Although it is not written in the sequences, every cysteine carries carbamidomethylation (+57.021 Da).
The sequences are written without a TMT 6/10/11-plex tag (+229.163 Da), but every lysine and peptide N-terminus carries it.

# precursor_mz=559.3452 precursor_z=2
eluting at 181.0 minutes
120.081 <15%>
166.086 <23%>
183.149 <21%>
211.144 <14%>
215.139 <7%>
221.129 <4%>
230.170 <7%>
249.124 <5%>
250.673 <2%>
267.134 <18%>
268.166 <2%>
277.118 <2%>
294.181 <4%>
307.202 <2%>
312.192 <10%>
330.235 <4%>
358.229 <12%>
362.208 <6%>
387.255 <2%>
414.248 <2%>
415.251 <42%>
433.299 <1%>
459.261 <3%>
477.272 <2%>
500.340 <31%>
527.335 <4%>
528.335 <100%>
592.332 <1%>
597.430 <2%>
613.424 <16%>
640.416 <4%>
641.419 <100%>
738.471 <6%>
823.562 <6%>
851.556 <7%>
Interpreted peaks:
m/z 166.086: y1 +F
m/z 267.134: y2 +T
m/z 477.272: y4 +PL
m/z 358.229: b1 +Q
m/z 415.251: b2 +G
m/z 528.335: b3 +L
m/z 641.419: b4 +L
m/z 738.471: b5 +P
m/z 851.556: b6 +L
m/z 249.124: y2-H2O
m/z 362.208: y3-H2O
m/z 459.261: y4-H2O
m/z 330.235: a1
m/z 387.255: a2
m/z 500.340: a3
m/z 613.424: a4
m/z 823.562: a6
m/z 183.149: internal LP-CO
m/z 211.144: internal LP
m/z 215.139: internal LT
m/z 294.181: internal PLT-H2O
m/z 312.192: internal PLT
m/z 120.081: F immonium
m/z 230.170: whole tag
Likeliest peptide: QGLLPLTF
Est. probability: 99%
Other candidates: none found
Theoretical neutral mass: 1116.6746 Da | Share of listed intensity explained: 94% | Protein match: Aconitate hydratase, mitochondrial (ACO2, Q99798) | Residues: 702-709 | Precursor neutral mass: 1116.676 Da | Cleavage: one end was not made by the enzyme

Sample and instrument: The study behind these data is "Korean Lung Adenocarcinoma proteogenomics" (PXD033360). The analysed material came from Homo sapiens. Sample details: material: lung tissue; clinical group: never-smoker lung adenocarcinoma without EGFR or ALK alteration; extract: tryptic peptides, high-pH reversed-phase fraction, global proteome; fraction: 22. Digest: trypsin. Instrument: Q Exactive (fragmentation by HCD).